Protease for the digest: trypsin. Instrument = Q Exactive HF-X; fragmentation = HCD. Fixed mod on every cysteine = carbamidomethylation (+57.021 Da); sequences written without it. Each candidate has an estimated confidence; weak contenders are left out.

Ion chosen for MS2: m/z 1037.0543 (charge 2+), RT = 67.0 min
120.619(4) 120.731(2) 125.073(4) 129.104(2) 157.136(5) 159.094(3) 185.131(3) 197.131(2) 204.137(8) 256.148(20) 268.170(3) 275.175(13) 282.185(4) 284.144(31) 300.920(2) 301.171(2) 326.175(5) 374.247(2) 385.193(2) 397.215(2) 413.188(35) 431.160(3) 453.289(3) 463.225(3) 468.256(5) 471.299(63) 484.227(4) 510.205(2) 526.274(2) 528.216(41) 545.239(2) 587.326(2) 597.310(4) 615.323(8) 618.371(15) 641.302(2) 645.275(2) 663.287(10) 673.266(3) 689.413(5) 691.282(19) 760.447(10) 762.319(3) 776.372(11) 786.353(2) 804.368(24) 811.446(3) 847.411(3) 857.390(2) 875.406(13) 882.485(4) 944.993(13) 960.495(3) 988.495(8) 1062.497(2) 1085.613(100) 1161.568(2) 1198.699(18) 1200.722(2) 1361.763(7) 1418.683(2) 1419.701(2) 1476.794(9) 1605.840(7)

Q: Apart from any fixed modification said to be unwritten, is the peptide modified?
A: No, none.

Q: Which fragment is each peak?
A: y2 = 204.14, y3 = 275.18, y4 = 374.25, y5 = 471.30, y6 = 618.37, y7 = 689.41, y8 = 760.45, y11 = 1085.61, y12 = 1198.70, y13 = 1361.76, y14 = 1476.79, y15 = 1605.84, y17(2+) = 944.99, b2 = 185.13, b3 = 282.19, b5 = 597.31, b7 = 875.41, b8 = 988.50, y1-H2O = 129.10, b7-H2O = 857.39, a2 = 157.14, a7 = 847.41, a8 = 960.50, internal PV = 197.13, internal PW-CO = 256.15, internal PVA = 268.17, internal PW = 284.14, internal PLD = 326.18, internal PLDA = 397.22, internal PWE = 413.19, internal WED = 431.16, internal PLDAA = 468.26, internal LPWE = 526.27, internal PWED = 528.22, internal PLDAAF = 615.32, internal PWEDY = 691.28, internal PWEDYL = 804.37, imm(W) = 159.09

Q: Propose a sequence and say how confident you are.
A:
1) ALPWEDYLPLDAAFPVAGK (0.99)

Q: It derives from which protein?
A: Class I SAM-dependent RNA methyltransferase (CNY62_10755, A0A1D2KLR2, Brochothrix thermosphacta), residues 80 to 98 (shared; other genes: 1).

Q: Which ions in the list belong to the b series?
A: b2, b3, b5, b7 and b8.

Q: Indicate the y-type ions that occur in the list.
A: y2, y3, y4, y5, y6, y7, y8, y11, y12, y13, y14, y15 and y17.

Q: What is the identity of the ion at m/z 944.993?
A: m/z 944.993 represents y17(2+), namely the last 17 residues (PWEDYLPLDAAFPVAGK), charge 2+.